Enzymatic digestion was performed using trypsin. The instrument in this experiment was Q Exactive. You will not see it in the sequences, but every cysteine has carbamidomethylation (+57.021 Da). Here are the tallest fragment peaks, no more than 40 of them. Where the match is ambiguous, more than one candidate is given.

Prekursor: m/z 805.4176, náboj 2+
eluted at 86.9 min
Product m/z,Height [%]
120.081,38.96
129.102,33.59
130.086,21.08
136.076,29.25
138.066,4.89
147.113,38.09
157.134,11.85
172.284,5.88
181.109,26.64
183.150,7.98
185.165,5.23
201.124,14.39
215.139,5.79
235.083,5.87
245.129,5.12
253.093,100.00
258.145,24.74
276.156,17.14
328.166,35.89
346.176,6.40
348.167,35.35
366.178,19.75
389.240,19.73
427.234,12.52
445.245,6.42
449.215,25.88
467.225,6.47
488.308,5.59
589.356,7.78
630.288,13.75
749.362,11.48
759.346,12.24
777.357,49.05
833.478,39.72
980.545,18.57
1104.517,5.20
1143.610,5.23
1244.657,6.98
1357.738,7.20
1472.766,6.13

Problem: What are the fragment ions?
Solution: 147.113 -> y1 | 276.156 -> y2 | 389.240 -> y3 | 488.308 -> y4 | 589.356 -> y5 | 833.478 -> y7 | 980.545 -> y8 | 1143.610 -> y9 | 1244.657 -> y10 | 1357.738 -> y11 | 1472.766 -> y12 | 253.093 -> b2 | 366.178 -> b3 | 467.225 -> b4 | 630.288 -> b5 | 777.357 -> b6 | 129.102 -> y1-H2O | 130.086 -> y1-NH3 | 258.145 -> y2-H2O | 235.083 -> b2-H2O | 348.167 -> b3-H2O | 449.215 -> b4-H2O | 759.346 -> b6-H2O | 1104.517 -> b9-H2O | 749.362 -> a6 | 201.124 -> internal-TV | 215.139 -> internal-LT | 245.129 -> internal-FP | 328.166 -> internal-PFT-H2O | 346.176 -> internal-PFT | 445.245 -> internal-PFTV | 120.081 -> imm. F | 136.076 -> imm. Y

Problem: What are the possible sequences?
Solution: HDLTYFPFTVIEK 99%

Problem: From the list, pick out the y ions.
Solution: y1, y2, y3, y4, y5, y7, y8, y9, y10, y11 and y12.